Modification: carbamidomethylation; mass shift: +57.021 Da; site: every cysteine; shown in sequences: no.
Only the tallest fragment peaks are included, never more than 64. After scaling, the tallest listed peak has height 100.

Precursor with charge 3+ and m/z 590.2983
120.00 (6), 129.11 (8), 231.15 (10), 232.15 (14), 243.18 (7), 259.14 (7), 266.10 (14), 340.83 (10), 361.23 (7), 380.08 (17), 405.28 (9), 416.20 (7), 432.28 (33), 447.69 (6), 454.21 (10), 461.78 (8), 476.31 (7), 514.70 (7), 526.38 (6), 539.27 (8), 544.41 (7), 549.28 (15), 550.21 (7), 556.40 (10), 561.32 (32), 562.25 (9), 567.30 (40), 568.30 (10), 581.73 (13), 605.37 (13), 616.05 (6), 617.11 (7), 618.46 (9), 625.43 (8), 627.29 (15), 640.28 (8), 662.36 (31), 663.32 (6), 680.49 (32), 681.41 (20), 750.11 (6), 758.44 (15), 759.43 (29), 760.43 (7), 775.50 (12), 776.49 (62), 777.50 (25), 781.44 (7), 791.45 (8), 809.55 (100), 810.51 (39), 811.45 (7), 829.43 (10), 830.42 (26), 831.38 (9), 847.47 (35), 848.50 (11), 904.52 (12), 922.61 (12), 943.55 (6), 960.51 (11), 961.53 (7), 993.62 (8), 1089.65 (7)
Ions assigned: y2+ at 232.15, y3+ at 361.23, y4+ at 432.28, y5+ at 561.32, y6+ at 662.36, y7+ at 776.49, y8+ at 847.47, y9+ at 960.51, b2+ at 266.10, b4+ at 454.21, b5+ at 567.30, b6+ at 680.49, b6++ at 340.83, b7+ at 809.55, b7++ at 405.28, b8+ at 922.61, b8++ at 461.78, b9+ at 993.62, y7-H2O+ at 758.44, y7-NH3+ at 759.43, y8-H2O+ at 829.43, y8-NH3+ at 830.42, y9-NH3+ at 943.55, b5-H2O+ at 549.28, b7-H2O+ at 791.45, b8-H2O+ at 904.52, a7+ at 781.44, b5-H2O+ M+1 at 550.21, y5+ M+1 at 562.25, b5+ M+1 at 568.30, y7+ M+1 at 777.50, b7+ M+1 at 810.51, y8-NH3+ M+1 at 831.38, y8+ M+1 at 848.50, y9+ M+1 at 961.53
ID: HQTSLLELANTEAEGR, probability 99%
Monoisotopic mass: 1767.8751 Da
Intensity explained: 74%
Bonds covered: 12 of 15
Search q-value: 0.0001
From protein: Proteophosphoglycan PPG1 (PPG1, A0A125YQC7)
Protein's organism: Toxoplasma gondii
Residues whose order the peaks leave open: H1-Q2, T3-S4, G15-R16

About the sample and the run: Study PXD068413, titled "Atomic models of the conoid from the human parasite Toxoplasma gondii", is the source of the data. Organism: Toxoplasma gondii. Proteins were digested with trypsin. Data acquired on Orbitrap Eclipse. Fragments were measured at unit resolution, so match them within 0.5 m/z.